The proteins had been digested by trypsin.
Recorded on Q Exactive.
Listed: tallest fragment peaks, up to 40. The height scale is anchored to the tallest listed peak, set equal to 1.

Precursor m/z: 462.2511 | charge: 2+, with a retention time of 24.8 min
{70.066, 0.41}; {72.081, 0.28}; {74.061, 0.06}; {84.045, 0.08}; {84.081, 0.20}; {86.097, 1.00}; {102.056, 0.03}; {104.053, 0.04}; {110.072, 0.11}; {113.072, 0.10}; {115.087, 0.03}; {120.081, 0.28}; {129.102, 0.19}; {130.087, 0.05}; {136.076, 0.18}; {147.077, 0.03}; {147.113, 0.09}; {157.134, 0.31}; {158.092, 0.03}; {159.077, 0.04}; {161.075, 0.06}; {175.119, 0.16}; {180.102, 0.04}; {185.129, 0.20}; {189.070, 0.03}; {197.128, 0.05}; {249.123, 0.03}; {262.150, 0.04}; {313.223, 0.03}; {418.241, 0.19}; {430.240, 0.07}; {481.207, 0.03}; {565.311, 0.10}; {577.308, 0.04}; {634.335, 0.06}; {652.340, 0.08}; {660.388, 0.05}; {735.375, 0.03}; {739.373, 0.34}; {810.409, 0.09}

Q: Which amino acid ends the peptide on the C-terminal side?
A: R, that is, arginine.

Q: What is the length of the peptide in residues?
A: Number of residues: 9.

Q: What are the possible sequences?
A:
#1 LASSFGVSR - high

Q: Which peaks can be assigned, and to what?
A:
72.081	imm. V
86.097	imm. L/I
120.081	imm. F
157.134	a2
158.092	y1-NH3
159.077	int. AS
175.119	y1
185.129	b2
262.150	y2
418.241	y4
565.311	y5
634.335	y6-H2O
652.340	y6
739.373	y7
810.409	y8